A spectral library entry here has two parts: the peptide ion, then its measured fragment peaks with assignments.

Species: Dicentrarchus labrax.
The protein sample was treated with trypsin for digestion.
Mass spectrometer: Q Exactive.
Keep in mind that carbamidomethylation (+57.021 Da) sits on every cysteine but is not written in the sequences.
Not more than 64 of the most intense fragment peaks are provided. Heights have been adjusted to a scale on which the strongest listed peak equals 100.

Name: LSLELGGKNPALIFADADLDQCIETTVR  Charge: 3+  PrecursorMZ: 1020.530
219.11	10	int FA
233.16	10	int IF-CO
243.13	12	int LE
244.09	6	int DQ
261.16	15	int IF
274.19	18	y2+
282.18	10	int PAL
296.20	15	b3-H2O+
302.10	6	int DAD
330.17	11	int SLE
334.14	16	int FAD
373.14	8	int ADAD
375.24	31	y3+
396.22	6	int NPAL
405.18	7	int FADA
425.24	8	b4-H2O+
443.25	29	b4+
476.28	69	y4+
520.20	20	?
525.28	6	?
526.81	10	?
528.34	6	a5+
540.81	24	b11++
556.34	9	b5+
597.35	24	b12++
605.33	59	y5+
633.29	10	?
638.36	23	?
654.39	6	?
718.41	33	y6+
751.45	25	?
788.92	9	?
798.47	12	b8+
861.41	6	y7-NH3+
864.53	9	?
878.44	44	y7+
895.50	6	?
898.52	8	?
912.52	27	b9+
978.51	7	?
979.51	9	?
988.49	7	y8-H2O+
989.47	18	y8-NH3+
993.57	8	?
1006.50	64	y8+
1080.60	36	b11+
1084.58	6	?
1092.59	6	?
1093.59	7	?
1104.51	8	y9-NH3+
1121.53	100	y9+
1193.69	61	b12+
1234.61	47	y10+
1306.77	35	b13+
1349.64	63	y11+
1420.67	35	y12+
1453.84	8	b14+
1518.69	7	y13-NH3+
1535.70	46	y13+
1575.83	11	?
1576.83	19	?
1606.74	32	y14+
1735.80	6	y15-H2O+
1753.81	27	y15+
How sure: firm, 99%

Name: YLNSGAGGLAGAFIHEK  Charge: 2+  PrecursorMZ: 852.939
119.05	5	?
120.08	16	F immonium
129.10	11	y1-H2O+
130.09	8	y1-NH3+
136.08	100	Y immonium
138.05	9	?
147.11	11	y1+
157.06	6	?
174.09	12	int NS-CO
184.07	5	int NS-H2O
197.13	5	?
202.08	31	int NS
216.10	7	int SGA
228.13	10	int LN
241.09	5	int NSG-H2O
249.16	91	a2+
251.15	8	int IH
257.12	6	?
258.14	12	y2-H2O+
259.10	13	int NSG
267.11	25	int HE
276.15	8	y2+
277.15	46	b2+
283.35	7	?
285.12	8	?
313.11	7	?
330.14	7	int NSGA
370.21	6	?
391.20	22	b3+
403.16	5	?
413.21	74	y3+
433.21	7	?
443.23	5	?
455.22	5	?
526.30	23	y4+
561.27	7	?
597.31	9	?
635.31	6	?
655.32	7	?
669.37	5	?
673.37	21	y5+
706.34	7	?
735.96	7	?
744.41	7	y6+
745.41	8	?
787.12	8	?
801.42	44	y7+
817.39	5	?
835.52	5	?
872.46	62	y8+
953.48	9	?
985.55	16	y9+
1042.57	17	y10+
1043.57	21	y10+ isotope
1074.43	12	?
1099.59	84	y11+
1163.60	6	?
1170.63	29	y12+
1227.65	33	y13+
1314.68	28	y14+
1324.65	5	?
1412.71	7	b15-NH3+
1428.72	20	y15+
1429.73	23	b15+
How sure: firm, 99%

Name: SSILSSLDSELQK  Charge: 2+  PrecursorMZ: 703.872
101.07	6	Q immonium
102.06	8	E immonium
110.07	10	?
120.08	21	?
129.07	6	?
129.10	20	y1-H2O+
130.09	9	y1-NH3+
136.08	9	?
143.12	7	?
147.08	7	a2+
147.11	16	y1+
155.08	23	?
157.06	5	b2-H2O+
157.13	5	?
171.11	7	?
173.13	11	int SI-CO
175.07	13	b2+
175.12	9	?
199.18	18	int IL-CO
201.12	16	int SI
217.13	8	?
227.18	6	int IL
240.13	5	?
240.17	7	?
242.15	12	int LQ
243.13	7	int EL
245.13	8	?
252.13	5	?
257.16	8	y2-H2O+
258.14	12	y2-NH3+
260.16	5	a3+
268.17	19	?
270.14	100	b3-H2O+
275.17	14	y2+
288.16	47	b3+
302.15	32	?
329.19	17	?
330.17	5	int SEL
332.11	5	int DSE
339.17	9	?
357.18	7	?
383.23	5	b4-H2O+
387.24	24	?
388.26	18	y3+
401.24	7	b4+
403.18	5	int SSLD
415.23	6	?
445.19	6	int LDSE
458.24	11	?
470.26	5	b5-H2O+
514.21	4	?
601.24	6	?
604.33	23	y5+
714.33	5	?
719.36	26	y6+
732.34	7	?
832.44	17	y7+
894.39	6	?
919.47	32	y8+
988.49	5	y9-H2O+
991.45	55	?
1006.50	63	y9+
1119.59	27	y10+
1161.56	6	?
How sure: firm, 99%

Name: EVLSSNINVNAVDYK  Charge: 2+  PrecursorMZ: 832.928
120.08	7	?
129.10	19	y1-H2O+
130.09	12	y1-NH3+
136.08	25	Y immonium
143.12	7	?
147.11	22	y1+
173.13	9	?
183.11	27	?
201.12	100	a2+
202.08	7	int SN
211.11	18	b2-H2O+
211.14	8	?
226.08	8	?
228.13	6	int NI
229.12	65	b2+
239.11	9	?
243.11	7	?
244.17	7	?
251.10	6	?
258.11	6	?
285.16	6	int VNA
289.11	6	int SSN
310.18	33	y2+
324.19	14	b3-H2O+
342.20	13	b3+
354.14	10	?
384.19	6	?
385.17	7	?
393.21	6	?
399.20	7	int NVNA
400.18	8	int NAVD
411.22	6	b4-H2O+
425.20	47	y3+
483.18	8	?
524.27	15	y4+
595.31	10	y5+
612.29	8	b6-H2O+
645.34	10	?
645.84	11	?
693.86	8	?
694.37	9	?
709.35	30	y6+
722.37	11	?
725.38	7	b7-H2O+
753.45	20	?
787.07	7	?
808.42	20	y7+
905.44	9	y8-NH3+
922.46	59	y8+
959.75	6	?
965.53	25	?
1035.55	29	y9+
1070.63	8	?
1076.57	6	?
1149.59	19	y10+
1164.63	9	?
1172.57	8	?
1192.62	12	?
1236.62	20	y11+
1290.68	8	?
1323.66	33	y12+
1389.71	6	?
1436.75	6	y13+
1437.73	9	?
How sure: firm, 99%